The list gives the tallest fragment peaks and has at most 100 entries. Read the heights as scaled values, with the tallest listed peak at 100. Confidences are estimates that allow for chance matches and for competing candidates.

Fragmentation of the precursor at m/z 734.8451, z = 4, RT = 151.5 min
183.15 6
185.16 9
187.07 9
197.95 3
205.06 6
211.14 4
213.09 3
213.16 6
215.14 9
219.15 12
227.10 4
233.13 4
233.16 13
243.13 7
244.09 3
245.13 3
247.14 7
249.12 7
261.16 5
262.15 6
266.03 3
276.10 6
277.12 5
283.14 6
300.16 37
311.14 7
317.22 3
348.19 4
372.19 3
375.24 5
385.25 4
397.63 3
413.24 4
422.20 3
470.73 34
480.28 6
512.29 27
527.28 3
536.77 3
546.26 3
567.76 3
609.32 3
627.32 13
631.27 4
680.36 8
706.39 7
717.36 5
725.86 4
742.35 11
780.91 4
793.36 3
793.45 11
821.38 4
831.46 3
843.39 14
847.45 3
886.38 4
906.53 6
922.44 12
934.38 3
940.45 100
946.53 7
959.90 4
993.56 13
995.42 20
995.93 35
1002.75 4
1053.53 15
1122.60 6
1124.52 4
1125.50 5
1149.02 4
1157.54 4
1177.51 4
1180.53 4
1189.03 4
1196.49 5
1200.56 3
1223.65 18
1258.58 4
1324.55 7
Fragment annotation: 262.15 is y2 +SR; 375.24 is y3 +L; 512.29 is y4 +H; 627.32 is y5 +D; 742.35 is y6 +D; 843.39 is y7 +T; 422.20 is y7²⁺; 940.45 is y8 +P; 470.73 is y8²⁺; 1053.53 is y9 +L; 1124.52 is y19²⁺; 1189.03 is y20²⁺ +E; 300.16 is b3 +LGE; 413.24 is b4 +L; 922.44 is y8-H2O; 385.25 is a4; 183.15 is int. LP-CO; 187.07 is int. GE; 211.14 is int. LP; 215.14 is int. EL-CO; 233.16 is int. LF-CO; 243.13 is int. EL; 249.12 is int. FE-CO; 261.16 is int. LF; 276.10 is int. M[Oxidation]AG; 277.12 is int. FE
Top candidate: LGELFEETDRTWM[Oxidation]AGMLPTDDHLSR (confidence 60%); alternatively LGELFEETDRTWMAGM[Oxidation]LPTDDHLSR (confidence 40%)
Too few site-determining ions to place the modification firmly.
Protein's organism: Chlorobaculum tepidum
Probable second peptide in the scan: VFTESLLAEYGIK (2+, m/z 735.40): 247.14 is b2; 317.22 is y3; 348.19 is b3; 480.28 is y4; 680.36 is y6; 793.45 is y7; 906.53 is y8; 993.56 is y9; 1122.60 is y10; 1223.65 is y11

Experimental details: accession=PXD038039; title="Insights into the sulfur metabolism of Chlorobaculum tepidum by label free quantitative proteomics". The sample comes from Chlorobaculum tepidum TLS. The sample: material: whole cell lysate; time: 40 hours post incubation. Protease: trypsin. The spectra were recorded with HCD fragmentation.